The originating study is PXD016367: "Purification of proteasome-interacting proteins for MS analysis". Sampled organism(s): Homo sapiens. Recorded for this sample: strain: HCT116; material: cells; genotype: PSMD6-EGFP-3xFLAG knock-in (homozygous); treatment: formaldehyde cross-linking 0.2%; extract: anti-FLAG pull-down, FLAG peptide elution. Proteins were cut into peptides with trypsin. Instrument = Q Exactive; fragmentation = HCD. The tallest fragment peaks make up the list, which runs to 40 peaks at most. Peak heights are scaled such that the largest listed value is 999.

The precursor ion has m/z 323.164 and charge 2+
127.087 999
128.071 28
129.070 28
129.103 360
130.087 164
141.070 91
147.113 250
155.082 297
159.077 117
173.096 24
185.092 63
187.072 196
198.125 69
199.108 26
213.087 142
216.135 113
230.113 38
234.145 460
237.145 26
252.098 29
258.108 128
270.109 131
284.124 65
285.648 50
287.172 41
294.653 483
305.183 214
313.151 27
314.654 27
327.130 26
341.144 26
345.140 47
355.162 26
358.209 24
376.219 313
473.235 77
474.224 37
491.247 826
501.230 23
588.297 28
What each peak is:
- y1 +K, 147.113
- y2 +S, 234.145
- y3 +A, 305.183
- y4 +A, 376.219
- y5 +D, 491.247
- y6 +P, 588.297
- y6²⁺, 294.653
- b2 +GP, 155.082
- b3 +D, 270.109
- b4 +A, 341.144
- y1-H2O, 129.103
- y1-NH3, 130.087
- y2-H2O, 216.135
- y3-H2O, 287.172
- y4-H2O, 358.209
- y5-H2O, 473.235
- y5-NH3, 474.224
- y6-H2O²⁺, 285.648
- b3-H2O, 252.098
- a2, 127.087
- a4, 313.151
- prec-NH3²⁺, 314.654
- internal AS, 159.077
- internal PD-CO, 185.092
- internal DA, 187.072
- internal PD, 213.087
- internal AAS, 230.113
- internal DAA, 258.108
- internal PDA, 284.124
- internal DAAS, 345.140
- internal PDAA, 355.162
Assignment: GPDAASK
Conf.: firm
Modifications: none | Chemical formula: C26H44N8O11 | Monoisotopic mass: 644.3130 Da | Backbone bonds with an ion: 6 of 6 | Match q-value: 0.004 | Protein: 26S proteasome regulatory subunit 4 (PSMC1, P62191) | Residues whose order the peaks leave open: none